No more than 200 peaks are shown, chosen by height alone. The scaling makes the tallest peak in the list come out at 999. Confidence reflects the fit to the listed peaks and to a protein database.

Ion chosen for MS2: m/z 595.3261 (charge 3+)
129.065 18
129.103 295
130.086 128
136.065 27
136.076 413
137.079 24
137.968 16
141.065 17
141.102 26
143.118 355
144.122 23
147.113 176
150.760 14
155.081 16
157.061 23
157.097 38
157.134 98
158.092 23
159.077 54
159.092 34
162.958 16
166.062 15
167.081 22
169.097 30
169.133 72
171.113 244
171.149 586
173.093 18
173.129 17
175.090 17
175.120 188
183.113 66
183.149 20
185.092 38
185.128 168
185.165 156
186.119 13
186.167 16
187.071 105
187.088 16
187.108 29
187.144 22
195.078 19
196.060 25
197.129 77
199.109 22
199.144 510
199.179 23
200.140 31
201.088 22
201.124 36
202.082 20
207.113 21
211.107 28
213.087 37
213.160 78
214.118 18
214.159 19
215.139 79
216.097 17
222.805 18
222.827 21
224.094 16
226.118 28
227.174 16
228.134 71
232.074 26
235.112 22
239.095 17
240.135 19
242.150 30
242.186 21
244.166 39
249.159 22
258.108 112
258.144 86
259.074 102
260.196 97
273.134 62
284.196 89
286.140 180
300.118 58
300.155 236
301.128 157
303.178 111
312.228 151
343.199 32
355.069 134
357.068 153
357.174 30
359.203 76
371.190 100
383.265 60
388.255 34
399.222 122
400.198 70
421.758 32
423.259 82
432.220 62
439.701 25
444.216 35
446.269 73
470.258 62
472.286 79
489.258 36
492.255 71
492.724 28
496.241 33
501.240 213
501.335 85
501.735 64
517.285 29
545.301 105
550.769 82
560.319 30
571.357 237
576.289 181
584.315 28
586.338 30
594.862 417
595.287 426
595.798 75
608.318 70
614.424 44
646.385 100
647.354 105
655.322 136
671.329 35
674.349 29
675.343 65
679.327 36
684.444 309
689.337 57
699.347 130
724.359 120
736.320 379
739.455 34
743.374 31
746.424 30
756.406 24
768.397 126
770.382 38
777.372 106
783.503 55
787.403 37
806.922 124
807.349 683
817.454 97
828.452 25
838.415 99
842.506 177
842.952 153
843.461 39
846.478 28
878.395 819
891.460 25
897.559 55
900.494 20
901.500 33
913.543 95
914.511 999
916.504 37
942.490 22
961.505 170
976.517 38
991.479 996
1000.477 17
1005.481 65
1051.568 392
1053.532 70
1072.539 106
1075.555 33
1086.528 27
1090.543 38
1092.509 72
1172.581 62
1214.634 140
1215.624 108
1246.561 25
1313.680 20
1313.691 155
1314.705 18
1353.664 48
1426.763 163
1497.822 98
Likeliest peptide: KLDTEHYNVIVISPR
Certainty: high
Runners-up: none
PTMs: none; Elemental formula: C80H130N22O24; Mass error: -3.6 ppm; Bond coverage: 10 of 14; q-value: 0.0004
Assignments: 136.076 (imm Y) | 137.079 (imm Y 13C) | 158.092 (y1-NH3) | 175.120 (y1) | 228.134 (y4-NH3++) | 242.186 (b2) | 359.203 (y3) | 444.216 (b7++) | 472.286 (y4) | 492.724 (b8-NH3++) | 501.240 (b8++) | 550.769 (b9++) | 571.357 (y5) | 684.444 (y6) | 724.359 (b6) | 783.503 (y7) | 828.452 (y14++) | 897.559 (y8)
Apparently also in the isolation window: VADALVYHPAVSHYLK (3+, m/z 594.99): 147.113 (y1) | 171.113 (b2) | 260.196 (y2) | 286.140 (b3) | 357.174 (b4) | 423.259 (y3) | 470.258 (b5) | 560.319 (y4) | 647.354 (y5) | 746.424 (y6) | 817.454 (y7) | 914.511 (y8) | 1051.568 (y9) | 1214.634 (y10) | 1313.691 (y11) | 1497.822 (y13)

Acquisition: Origin (species): Sordaria macrospora. Mycelium grown 3 d in liquid BMM; anti-TagRFP-T immunoprecipitation on Protein G Dynabeads; SDS-PAGE, lanes cut into 4 pieces, tryptic in-gel digestion, C18 StageTips; nanoLC C18 94 min gradient, Q Exactive HF, top10 HCD DDA; MaxQuant LFQ. The sample: material: mycelium; medium: biomalt maize medium (BMM), liquid; time: 3 days growth; extract: anti-TagRFP-T pulldown, in-gel tryptic digest. Digestion protease: trypsin. MS instrument: Q Exactive HF. Where isotope peaks gave a fragment's charge, it was converted to its singly charged m/z.